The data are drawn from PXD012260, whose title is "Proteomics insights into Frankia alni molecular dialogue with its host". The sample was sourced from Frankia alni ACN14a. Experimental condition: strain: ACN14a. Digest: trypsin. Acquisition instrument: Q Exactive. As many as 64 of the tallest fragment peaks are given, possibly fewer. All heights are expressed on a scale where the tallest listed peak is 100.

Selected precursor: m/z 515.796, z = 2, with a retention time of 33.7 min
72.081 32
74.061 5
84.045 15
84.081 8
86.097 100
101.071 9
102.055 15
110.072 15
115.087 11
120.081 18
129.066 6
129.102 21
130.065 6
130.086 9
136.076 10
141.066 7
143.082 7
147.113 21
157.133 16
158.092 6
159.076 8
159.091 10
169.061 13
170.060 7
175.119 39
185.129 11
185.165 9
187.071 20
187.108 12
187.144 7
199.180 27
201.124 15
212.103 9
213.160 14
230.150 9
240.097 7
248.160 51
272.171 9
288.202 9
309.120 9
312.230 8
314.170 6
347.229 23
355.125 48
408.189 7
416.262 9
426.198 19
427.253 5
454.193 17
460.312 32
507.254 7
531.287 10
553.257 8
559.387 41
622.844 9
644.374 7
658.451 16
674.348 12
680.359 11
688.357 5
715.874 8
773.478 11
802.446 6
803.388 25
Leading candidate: EGADVVLVTK
Estimated probability: 0.90
Mods: none
Formula: C45H79N11O16
Explained intensity: 61%
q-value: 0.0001
Source protein: Phosphate starvation-induced protein PhoH (FRAAL6202, Q0RCJ9)
Species: Frankia alni
Neutral mass: 1029.577 Da
Stretches of unproven order: E1-G2
Labelled peaks: 72.081 -> immonium V | 74.061 -> immonium T | 84.045 -> immonium E-H2O | 84.081 -> immonium K-NH3 | 86.097 -> immonium L/I | 101.071 -> GA-CO internal | 102.055 -> a1 | 129.066 -> GA internal | 129.102 -> y1-H2O | 130.086 -> y1-NH3 | 147.113 -> y1 | 159.076 -> a2 | 169.061 -> b2-H2O | 185.165 -> VL-CO internal | 187.071 -> b2 | 201.124 -> VT internal | 213.160 -> VL internal | 230.150 -> y2-H2O | 240.097 -> b3-H2O | 248.160 -> y2 | 312.230 -> VVL internal | 314.170 -> DVV internal | 347.229 -> y3 | 355.125 -> b4-H2O | 427.253 -> DVVL internal | 454.193 -> b5-H2O | 460.312 -> y4 | 553.257 -> b6-H2O | 559.387 -> y5 | 658.451 -> y6 | 773.478 -> y7